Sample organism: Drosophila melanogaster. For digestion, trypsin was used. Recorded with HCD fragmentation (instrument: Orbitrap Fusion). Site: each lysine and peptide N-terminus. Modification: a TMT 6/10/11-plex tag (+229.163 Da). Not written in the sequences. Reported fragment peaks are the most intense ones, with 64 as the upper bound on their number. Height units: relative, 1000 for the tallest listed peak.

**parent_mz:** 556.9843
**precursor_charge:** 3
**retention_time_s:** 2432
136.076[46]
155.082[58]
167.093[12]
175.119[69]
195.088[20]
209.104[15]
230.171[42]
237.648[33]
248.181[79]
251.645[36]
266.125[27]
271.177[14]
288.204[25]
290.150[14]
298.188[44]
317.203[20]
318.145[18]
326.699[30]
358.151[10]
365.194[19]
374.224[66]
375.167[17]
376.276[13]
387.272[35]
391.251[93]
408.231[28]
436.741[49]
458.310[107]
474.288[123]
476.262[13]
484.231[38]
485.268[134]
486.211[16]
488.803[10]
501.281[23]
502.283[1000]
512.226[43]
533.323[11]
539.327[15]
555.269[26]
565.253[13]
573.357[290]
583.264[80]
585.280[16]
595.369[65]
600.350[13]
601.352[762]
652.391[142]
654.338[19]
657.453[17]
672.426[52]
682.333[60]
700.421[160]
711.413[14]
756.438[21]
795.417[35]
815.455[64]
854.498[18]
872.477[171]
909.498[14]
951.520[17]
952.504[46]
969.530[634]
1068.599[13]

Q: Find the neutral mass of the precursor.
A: It is 1667.931 Da, since (m/z − 1.00728) × 3 gives that value.

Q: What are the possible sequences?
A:
* SGQVVPGYGHAVLR [0.99]

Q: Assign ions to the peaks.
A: 175.119 [y_1 +R], 288.204 [y_2 +L], 387.272 [y_3 +V], 458.310 [y_4 +A], 595.369 [y_5 +H], 298.188 [y_5^2+], 652.391 [y_6 +G], 326.699 [y_6^2+], 815.455 [y_7 +Y], 408.231 [y_7^2+], 872.477 [y_8 +G], 436.741 [y_8^2+], 969.530 [y_9 +P], 485.268 [y_9^2+], 1068.599 [y_10 +V], 317.203 [b_1 +S], 374.224 [b_2 +G], 502.283 [b_3 +Q], 601.352 [b_4 +V], 700.421 [b_5 +V], 854.498 [b_7 +PG], 271.177 [y_2-NH3], 952.504 [y_9-NH3], 474.288 [a_3], 573.357 [a_4], 672.426 [a_5], 155.082 [int. PG], 167.093 [int. GH-CO], 195.088 [int. GH], 209.104 [int. HA], 266.125 [int. GHA], 318.145 [int. PGY], 358.151 [int. YGH], 365.194 [int. GHAV], 375.167 [int. PGYG], 512.226 [int. PGYGH], 583.264 [int. PGYGHA], 136.076 [imm Y], 230.171 [cleaved tag]

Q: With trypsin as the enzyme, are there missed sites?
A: Missed cleavages: none.

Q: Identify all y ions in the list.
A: y1, y2, y3, y4, y5, y6, y7, y8, y9 and y10.